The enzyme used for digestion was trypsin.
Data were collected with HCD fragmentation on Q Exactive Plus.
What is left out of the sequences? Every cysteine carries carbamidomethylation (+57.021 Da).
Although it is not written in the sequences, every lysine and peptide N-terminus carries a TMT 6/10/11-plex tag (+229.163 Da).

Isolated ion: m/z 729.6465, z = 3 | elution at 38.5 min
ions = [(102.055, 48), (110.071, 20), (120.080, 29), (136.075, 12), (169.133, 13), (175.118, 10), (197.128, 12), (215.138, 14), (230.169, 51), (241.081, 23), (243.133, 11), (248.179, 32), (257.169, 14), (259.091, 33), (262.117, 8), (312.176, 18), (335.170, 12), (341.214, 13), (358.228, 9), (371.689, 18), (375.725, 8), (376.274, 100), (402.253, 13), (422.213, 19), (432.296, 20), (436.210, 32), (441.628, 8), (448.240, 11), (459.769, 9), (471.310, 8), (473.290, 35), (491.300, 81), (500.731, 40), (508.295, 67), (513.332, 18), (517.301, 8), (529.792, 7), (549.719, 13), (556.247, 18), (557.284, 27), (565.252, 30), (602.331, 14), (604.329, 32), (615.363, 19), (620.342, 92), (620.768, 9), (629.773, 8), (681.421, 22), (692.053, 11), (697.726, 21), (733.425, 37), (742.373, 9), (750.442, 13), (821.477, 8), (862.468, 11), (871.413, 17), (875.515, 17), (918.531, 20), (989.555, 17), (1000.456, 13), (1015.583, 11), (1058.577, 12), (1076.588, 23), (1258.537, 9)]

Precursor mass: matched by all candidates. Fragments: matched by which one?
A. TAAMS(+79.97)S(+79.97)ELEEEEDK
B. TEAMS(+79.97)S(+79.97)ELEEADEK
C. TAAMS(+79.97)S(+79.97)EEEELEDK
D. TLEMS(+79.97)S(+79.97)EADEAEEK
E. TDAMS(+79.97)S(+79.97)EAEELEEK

Select C (TAAMS(+79.97)S(+79.97)EEEELEDK). Compare the matched b and y ions: 6 for A, 2 for B, 8 for C, 1 for D and 2 for E.

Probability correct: 0.99
Peaks accounted for: 102.055 (imm. E), 230.169 (tag ion), 376.274 (y1), 402.253 (b2), 473.290 (b3), 491.300 (y2), 602.331 (y3-H2O), 604.329 (b4), 620.342 (y3), 733.425 (y4), 862.468 (y5)